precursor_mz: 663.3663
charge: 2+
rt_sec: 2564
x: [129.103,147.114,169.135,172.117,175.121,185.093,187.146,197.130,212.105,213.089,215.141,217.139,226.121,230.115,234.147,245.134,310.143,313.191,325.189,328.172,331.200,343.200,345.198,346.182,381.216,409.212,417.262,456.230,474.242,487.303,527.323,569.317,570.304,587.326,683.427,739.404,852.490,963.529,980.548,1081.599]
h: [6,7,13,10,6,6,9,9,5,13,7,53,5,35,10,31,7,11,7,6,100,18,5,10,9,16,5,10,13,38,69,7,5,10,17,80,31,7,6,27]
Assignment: MLTQLPDPVPSK
Assignment confidence: 99%
Alternative assignments: nothing close
Elemental formula: C59H100N14O18S | Calculated mass: 1324.7061 Da | Error: +9.0 ppm | Source protein: tRNA wybutosine-synthesizing protein 2 homolog (TRMT12, Q53H54) | Location: 85-96 | Taxon: Homo sapiens | Neutral mass: 1324.718 Da | Residues the ladder does not order: M1-L2, P6-D7, P8-V9
Assigned peaks:
m/z 147.114: y(1)+
m/z 234.147: y(2)+
m/z 331.200: y(3)+
m/z 527.323: y(5)+
m/z 739.404: y(7)+
m/z 852.490: y(8)+
m/z 980.548: y(9)+
m/z 1081.599: y(10)+
m/z 245.134: b(2)+
m/z 346.182: b(3)+
m/z 474.242: b(4)+
m/z 587.326: b(5)+
m/z 129.103: y(1)-H2O+
m/z 313.191: y(3)-H2O+
m/z 963.529: y(9)-NH3+
m/z 328.172: b(3)-H2O+
m/z 456.230: b(4)-H2O+
m/z 569.317: b(5)-H2O+
m/z 570.304: b(5)-NH3+
m/z 217.139: a(2)+
m/z 169.135: int. PV-CO
m/z 185.093: int. PS
m/z 187.146: int. LT-CO
m/z 197.130: int. PV
m/z 212.105: int. TQ-H2O
m/z 213.089: int. PD
m/z 215.141: int. LT
m/z 230.115: int. TQ
m/z 310.143: int. PDP
m/z 325.189: int. LTQ-H2O
m/z 343.200: int. LTQ
m/z 381.216: int. PVPS
m/z 409.212: int. PDPV

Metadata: organism=Homo sapiens. Fragment ions were generated by HCD.